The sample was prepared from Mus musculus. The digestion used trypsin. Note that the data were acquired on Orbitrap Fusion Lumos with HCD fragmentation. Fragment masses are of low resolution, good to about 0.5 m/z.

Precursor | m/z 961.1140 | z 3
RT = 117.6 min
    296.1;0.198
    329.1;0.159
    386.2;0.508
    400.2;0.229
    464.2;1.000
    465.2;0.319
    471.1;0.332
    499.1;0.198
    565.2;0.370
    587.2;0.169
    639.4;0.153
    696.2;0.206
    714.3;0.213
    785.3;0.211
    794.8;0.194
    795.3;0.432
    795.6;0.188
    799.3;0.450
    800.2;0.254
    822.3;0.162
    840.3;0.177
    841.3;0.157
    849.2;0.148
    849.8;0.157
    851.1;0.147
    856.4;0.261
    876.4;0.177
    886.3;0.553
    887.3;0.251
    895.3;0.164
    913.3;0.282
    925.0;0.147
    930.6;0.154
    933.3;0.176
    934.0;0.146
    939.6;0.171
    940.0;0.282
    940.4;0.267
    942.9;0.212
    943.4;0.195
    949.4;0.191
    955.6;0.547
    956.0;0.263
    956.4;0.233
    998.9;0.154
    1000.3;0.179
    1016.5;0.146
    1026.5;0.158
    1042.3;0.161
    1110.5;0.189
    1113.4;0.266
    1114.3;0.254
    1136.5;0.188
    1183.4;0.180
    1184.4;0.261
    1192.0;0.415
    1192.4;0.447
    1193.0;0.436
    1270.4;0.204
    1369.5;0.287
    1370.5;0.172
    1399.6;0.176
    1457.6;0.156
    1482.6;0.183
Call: (-17.03)-QGC(+57.02)GIPTHYIC(+57.02)VLNTANLSPDHM(+15.99)QR (prob. 99%)
Modifications: cyclisation to pyroglutamate on the N-terminus, carbamidomethylation on C3, carbamidomethylation on C11 and oxidation on M23 | Share of listed intensity explained: 41% | Cleavages seen: 13 of 24 | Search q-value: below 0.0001 | Source protein: Piwi-like protein 2 (Piwil2, Q8CDG1) | Residues: 896-920 | Residues the ladder does not order: Q1-C3, P6-Y9, N14-T15, N17-L18, P20-D21, H22-R25
Interpreted peaks: 886.3 is y7; 386.2 is b4; 799.3 is y6; 1192.4 is y20++; 795.3 is y20+++; 471.1 is a5; 1369.5 is b12; 1113.4 is y9; 1184.4 is y10; 800.2 is y6 M+1; 887.3 is y7 M+1; 400.2 is y6++; 942.9 is y16++; 1270.4 is b11; 499.1 is b5; 1110.5 is b10; 1482.6 is b13; 840.3 is b15-H2O++; 1399.6 is y12; 1370.5 is b12 M+1; 587.2 is y4; 1042.3 is b19++; 329.1 is b3; 998.9 is b18++; 849.2 is b15++